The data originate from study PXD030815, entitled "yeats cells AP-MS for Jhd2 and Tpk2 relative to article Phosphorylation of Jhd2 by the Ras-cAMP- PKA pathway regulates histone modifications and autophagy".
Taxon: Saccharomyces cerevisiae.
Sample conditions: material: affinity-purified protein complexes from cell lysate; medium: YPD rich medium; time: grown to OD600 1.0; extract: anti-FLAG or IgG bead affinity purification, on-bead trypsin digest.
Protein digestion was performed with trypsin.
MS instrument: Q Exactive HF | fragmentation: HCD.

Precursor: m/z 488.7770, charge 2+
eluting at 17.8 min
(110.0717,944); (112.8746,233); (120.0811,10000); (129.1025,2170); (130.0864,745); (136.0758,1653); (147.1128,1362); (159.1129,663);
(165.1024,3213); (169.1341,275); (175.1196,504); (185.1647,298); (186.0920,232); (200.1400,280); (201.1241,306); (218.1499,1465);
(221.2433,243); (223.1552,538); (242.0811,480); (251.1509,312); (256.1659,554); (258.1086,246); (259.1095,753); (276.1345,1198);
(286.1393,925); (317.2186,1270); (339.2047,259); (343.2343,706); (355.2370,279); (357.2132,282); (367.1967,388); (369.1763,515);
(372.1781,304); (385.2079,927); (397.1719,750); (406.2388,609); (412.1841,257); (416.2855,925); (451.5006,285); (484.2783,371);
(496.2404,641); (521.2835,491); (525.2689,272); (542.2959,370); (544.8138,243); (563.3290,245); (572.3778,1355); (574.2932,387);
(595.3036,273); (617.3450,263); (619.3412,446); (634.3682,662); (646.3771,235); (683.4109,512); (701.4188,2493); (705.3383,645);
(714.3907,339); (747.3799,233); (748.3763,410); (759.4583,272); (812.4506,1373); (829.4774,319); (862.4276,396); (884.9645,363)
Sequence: FQEGVVVAK
Confidence: 99%
Mods: none | Formula: C45H73N11O13 | Theoretical neutral mass: 975.5389 Da | Peptide ends: one end was not made by the enzyme | Residues the ladder does not order: G4-V5
Peaks accounted for: [(120.0811, "immonium F"), (701.4188, "y7"), (129.1025, "y1-H2O"), (218.1499, "y2"), (812.4506, "y8-NH3"), (147.1128, "y1"), (572.3778, "y6"), (317.2186, "y3"), (276.1345, "b2"), (385.2079, "int(EGVV)"), (286.1393, "int(EGV)"), (416.2855, "y4"), (259.1095, "b2-NH3"), (130.0864, "y1-NH3"), (406.2388, "y8-H2O++"), (256.1659, "int(GVV)"), (683.4109, "y7-H2O"), (829.4774, "y8"), (201.1241, "y2-NH3"), (200.1400, "y2-H2O"), (355.2370, "int(GVVV)"), (258.1086, "int(QE)")]